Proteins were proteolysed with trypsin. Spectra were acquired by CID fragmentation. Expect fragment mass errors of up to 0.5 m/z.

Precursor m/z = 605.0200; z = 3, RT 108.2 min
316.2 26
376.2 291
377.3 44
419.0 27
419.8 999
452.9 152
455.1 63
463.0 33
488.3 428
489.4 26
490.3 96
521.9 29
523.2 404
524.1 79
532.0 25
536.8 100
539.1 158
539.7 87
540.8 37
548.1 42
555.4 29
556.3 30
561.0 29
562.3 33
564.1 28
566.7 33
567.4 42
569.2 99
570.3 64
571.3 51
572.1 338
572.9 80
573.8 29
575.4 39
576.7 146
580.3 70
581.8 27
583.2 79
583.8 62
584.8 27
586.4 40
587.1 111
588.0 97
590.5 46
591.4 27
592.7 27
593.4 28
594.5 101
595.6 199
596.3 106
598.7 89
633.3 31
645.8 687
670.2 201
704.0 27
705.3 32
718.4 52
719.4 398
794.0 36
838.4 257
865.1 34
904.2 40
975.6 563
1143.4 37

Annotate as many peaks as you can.
376.2 [y(1)], 523.2 [y(2)], 670.2 [y(3)], 838.4 [y(5)], 419.8 [y(5)²⁺], 455.1 [y(6)²⁺], 593.4 [y(8)²⁺], 452.9 [b(5)²⁺], 975.6 [b(6)], 488.3 [b(6)²⁺], 536.8 [b(7)²⁺], 572.1 [b(8)²⁺], 645.8 [b(9)²⁺], 719.4 [b(10)²⁺], 377.3 [y(1)+i], 524.1 [y(2)+i]

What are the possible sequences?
{"[TMT6plex]-WLVEFAPAFFK[TMT6plex]": "almost certain"}

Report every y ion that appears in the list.
y1, y2, y3, y5, y6 and y8.

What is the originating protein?
ATP-dependent RNA helicase DHX8 (Dhx8, A2A4P0), residues 1196 to 1206.